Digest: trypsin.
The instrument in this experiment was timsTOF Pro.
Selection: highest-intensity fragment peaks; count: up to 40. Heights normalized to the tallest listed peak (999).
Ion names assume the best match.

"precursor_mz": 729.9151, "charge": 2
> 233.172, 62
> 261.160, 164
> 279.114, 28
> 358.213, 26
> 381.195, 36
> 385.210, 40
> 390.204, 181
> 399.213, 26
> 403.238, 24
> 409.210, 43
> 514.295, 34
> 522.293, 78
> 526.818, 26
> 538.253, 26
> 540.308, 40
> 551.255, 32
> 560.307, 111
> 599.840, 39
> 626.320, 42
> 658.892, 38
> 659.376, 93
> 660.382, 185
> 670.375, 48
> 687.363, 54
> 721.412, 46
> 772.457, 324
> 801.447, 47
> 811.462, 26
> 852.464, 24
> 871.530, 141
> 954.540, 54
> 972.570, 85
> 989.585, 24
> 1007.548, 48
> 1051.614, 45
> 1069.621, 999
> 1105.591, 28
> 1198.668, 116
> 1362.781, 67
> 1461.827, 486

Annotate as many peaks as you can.
261.16 → b2
358.21 → y3
390.20 → b3
560.31 → y5
599.84 → y11²⁺
659.38 → y6
687.36 → b6
721.41 → precursor-NH3²⁺
772.46 → y7
871.53 → y8
972.57 → y9
1051.61 → y10-H2O
1069.62 → y10
1198.67 → y11

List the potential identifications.
FIEPTVIVTTNPK
Estimated confidence: 0.99
Also possible: -

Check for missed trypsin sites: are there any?
Missed sites: 0.

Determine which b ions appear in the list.
b2, b3 and b6.

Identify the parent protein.
L-glutamate gamma-semialdehyde dehydrogenase (BKM63_09760, A0A1J7CK39), residues 406 to 418; the same sequence is also encoded elsewhere (other genes: 1).

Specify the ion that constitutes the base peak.
m/z 1069.621 is assigned as y10, that is, the last 10 residues (PTVIVTTNPK), charge 1+.